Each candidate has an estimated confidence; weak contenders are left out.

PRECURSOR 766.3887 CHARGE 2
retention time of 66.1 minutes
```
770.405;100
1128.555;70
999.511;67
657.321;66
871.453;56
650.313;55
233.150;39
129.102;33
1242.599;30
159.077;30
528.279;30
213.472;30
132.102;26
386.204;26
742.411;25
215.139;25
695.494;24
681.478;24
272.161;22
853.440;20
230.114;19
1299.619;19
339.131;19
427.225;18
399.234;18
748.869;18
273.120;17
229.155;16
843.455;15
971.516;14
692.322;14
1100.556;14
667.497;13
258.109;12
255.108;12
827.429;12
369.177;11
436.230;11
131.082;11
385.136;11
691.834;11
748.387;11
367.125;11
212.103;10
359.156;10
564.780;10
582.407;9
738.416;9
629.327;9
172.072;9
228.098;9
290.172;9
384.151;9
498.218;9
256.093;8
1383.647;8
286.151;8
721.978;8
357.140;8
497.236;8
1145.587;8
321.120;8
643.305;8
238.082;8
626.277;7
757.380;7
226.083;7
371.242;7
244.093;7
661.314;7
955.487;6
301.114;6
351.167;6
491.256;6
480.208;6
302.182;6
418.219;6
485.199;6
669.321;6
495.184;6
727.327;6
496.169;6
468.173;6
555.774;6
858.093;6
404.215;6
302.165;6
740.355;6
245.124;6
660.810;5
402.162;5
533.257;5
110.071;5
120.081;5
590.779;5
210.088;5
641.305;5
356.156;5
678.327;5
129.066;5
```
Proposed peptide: REIEELTQENGTL, 0.99
Mods: none
Intensity explained: 69%
Bond coverage: 11 of 12
Source protein: Centromere protein F (CENPF, P49454)
Organism: Homo sapiens
Precursor neutral mass: 1530.763 Da
Peak labels:
131.082  internal GT-CO
132.102  y1
159.077  internal GT
172.072  internal NG
212.103  internal TQ-H2O
215.139  y2-H2O
226.083  internal EN-H2O
230.114  internal TQ
233.150  y2
244.093  internal EN
255.108  internal NGT-H2O
258.109  internal QE
272.161  y3-H2O
273.120  internal NGT
286.151  b2
290.172  y3
301.114  internal ENG
359.156  internal TQE
371.242  a3
386.204  y4-H2O
399.234  b3
402.162  internal ENGT
404.215  y4
427.225  b7-H2O++
436.230  b7++
491.256  b8-H2O++
528.279  b4
533.257  y5
555.774  b9-H2O++
564.780  b9++
629.327  a5
641.305  b11-H2O++
643.305  y6-H2O
650.313  b11++
657.321  b5
661.314  y6
691.834  b12-H2O++
692.322  b12-NH3++
742.411  a6
757.380  precursor-H2O++
770.405  b6
843.455  a7
853.440  b7-H2O
871.453  b7
971.516  a8
999.511  b8
1100.556  a9
1128.555  b9
1242.599  b10
1299.619  b11
1383.647  b12-NH3

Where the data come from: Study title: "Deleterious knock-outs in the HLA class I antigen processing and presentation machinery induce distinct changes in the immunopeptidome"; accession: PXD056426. Sample origin: Homo sapiens. Conditions of this sample: strain: HAP1; material: cultured cells; extract: HLA class I immunopeptides (W6/32 immunoprecipitation). These are peptides measured without any protease digest. For these measurements the instrument was Q Exactive HF and fragmentation was done by HCD.